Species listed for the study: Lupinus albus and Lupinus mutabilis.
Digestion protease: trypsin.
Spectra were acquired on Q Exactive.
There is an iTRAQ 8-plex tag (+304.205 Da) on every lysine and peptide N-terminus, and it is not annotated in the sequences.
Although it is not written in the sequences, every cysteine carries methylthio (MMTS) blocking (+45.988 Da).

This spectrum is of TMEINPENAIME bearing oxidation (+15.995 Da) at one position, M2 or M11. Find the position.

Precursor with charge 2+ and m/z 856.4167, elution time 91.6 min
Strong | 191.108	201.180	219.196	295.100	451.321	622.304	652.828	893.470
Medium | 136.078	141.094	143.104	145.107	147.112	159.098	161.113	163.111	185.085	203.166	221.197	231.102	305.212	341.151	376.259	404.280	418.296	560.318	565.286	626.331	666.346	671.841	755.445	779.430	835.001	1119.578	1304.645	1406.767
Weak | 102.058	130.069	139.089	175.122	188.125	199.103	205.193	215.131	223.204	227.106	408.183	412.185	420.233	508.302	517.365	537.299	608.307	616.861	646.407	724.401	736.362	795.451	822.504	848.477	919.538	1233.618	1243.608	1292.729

Site assignment: M11 (TMEINPENAIM[Oxidation]E). The assignment to M11 agrees with y2 at 295.100, b3 at 666.346 and b5 at 893.470, while the assignment to M2 does not.

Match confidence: 0.99
Peak identities: 893.47 b5, 295.10 y2, 666.35 b3, 779.43 b4, 305.21 whole tag, 1304.65 b9, 1119.58 b7, 1233.62 b8, 412.19 internal-PENA, 408.18 y3, 537.30 b2